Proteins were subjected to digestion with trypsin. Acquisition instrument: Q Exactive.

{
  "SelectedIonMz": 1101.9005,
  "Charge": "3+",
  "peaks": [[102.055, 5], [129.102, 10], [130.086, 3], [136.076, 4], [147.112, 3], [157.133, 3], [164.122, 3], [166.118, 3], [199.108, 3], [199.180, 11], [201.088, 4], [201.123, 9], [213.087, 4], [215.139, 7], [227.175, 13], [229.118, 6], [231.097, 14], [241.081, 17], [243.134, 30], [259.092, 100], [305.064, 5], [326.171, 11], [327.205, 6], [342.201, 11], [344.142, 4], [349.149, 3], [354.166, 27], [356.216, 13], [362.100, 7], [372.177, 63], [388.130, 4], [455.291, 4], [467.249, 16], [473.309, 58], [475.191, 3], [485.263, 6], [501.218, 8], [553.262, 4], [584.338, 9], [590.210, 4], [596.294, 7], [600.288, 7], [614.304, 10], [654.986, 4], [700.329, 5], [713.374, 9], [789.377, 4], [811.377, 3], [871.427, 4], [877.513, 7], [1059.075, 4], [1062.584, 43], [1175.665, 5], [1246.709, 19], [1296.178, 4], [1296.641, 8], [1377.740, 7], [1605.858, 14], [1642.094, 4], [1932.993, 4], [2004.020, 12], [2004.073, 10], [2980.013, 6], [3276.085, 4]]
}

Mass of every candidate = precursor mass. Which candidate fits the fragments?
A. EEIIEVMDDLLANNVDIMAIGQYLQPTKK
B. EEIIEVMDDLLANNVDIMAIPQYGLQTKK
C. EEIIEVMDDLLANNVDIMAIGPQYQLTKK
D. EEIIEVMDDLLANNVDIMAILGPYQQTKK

Result: A, EEIIEVMDDLLANNVDIMAIGQYLQPTKK. The matched b and y ions number 17 for A, 15 for B, 15 for C and 15 for D.

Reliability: confident
Ion assignments:
* 147.11 = y1 +K
* 473.31 = y4 +PTK
* 877.51 = y7 +YLQ
* 1062.58 = y9 +GQ
* 1175.67 = y10 +I
* 1246.71 = y11 +A
* 1377.74 = y12 +M
* 1605.86 = y14 +DI
* 1932.99 = y17 +NNV
* 2004.07 = y18 +A
* 1059.08 = y19(2+) +L
* 1296.18 = y23(2+)
* 259.09 = b2 +EE
* 372.18 = b3 +I
* 485.26 = b4 +I
* 614.30 = b5 +E
* 713.37 = b6 +V
* 129.10 = y1-18
* 130.09 = y1-17
* 455.29 = y4-18
* 584.34 = y5-17
* 241.08 = b2-18
* 354.17 = b3-18
* 467.25 = b4-18
* 596.29 = b5-18
* 102.06 = a1
* 231.10 = a2
* 199.11 = PT internal
* 199.18 = II-28 internal
* 201.12 = EV-28 internal
* 215.14 = EI-28 internal
* 227.18 = II internal
* 229.12 = EV internal
* 243.13 = EI internal
* 327.21 = PTK internal
* 342.20 = IEV internal
* 344.14 = DDL internal
* 349.15 = GQY internal
* 356.22 = EII internal
* 362.10 = MDD internal
* 136.08 = imm Y